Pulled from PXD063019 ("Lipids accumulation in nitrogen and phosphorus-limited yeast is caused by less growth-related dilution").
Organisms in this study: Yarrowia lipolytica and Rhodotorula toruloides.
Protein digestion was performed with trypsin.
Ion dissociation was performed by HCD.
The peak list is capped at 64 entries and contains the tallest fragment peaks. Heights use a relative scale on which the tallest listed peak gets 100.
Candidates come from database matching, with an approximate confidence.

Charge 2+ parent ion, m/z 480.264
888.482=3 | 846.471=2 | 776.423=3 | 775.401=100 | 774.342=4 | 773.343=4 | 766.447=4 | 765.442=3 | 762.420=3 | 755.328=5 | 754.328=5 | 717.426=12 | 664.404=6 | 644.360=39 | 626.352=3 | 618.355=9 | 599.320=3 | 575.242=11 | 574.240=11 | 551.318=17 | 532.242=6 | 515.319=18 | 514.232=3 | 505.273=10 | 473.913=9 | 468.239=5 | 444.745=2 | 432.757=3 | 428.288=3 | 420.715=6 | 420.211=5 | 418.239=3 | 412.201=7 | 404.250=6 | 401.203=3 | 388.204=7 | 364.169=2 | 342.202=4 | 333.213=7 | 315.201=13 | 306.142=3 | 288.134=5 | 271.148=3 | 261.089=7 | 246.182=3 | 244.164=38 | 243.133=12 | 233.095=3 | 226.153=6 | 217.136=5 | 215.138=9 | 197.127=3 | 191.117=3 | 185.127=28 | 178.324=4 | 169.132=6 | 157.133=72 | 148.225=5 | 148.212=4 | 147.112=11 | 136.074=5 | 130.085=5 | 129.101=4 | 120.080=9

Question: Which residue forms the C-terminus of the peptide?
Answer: Lysine, symbol K.

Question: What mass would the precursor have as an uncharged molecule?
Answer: Taking the proton mass 1.00728 off the m/z and then multiplying by 2 gives 958.513 Da.

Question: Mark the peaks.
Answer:
y(1)-H2O	129.101
y(1)-NH3	130.085
y(1)	147.112
a(2)	157.133
b(2)	185.127
y(2)-H2O	226.153
ME-CO internal	233.095
y(2)	244.164
ME internal	261.089
y(3)	315.201
y(7)²⁺	388.204
ESLA internal	401.203
y(4)	428.288
y(8)²⁺	444.745
b(5)-H2O	514.232
y(5)	515.319
b(5)	532.242
y(6)-H2O	626.352
y(6)	644.360
y(7)	775.401
y(8)	888.482

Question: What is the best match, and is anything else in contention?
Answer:
1. ALMESLAPK | 99%
Probably mixed in: LEVLSSVGR, 2+, precursor 480.28. Ions: b(2) 243.133, b(3) 342.202, y(4) 418.239, y(5) 505.273, y(6) 618.355, y(7) 717.426, y(8) 846.471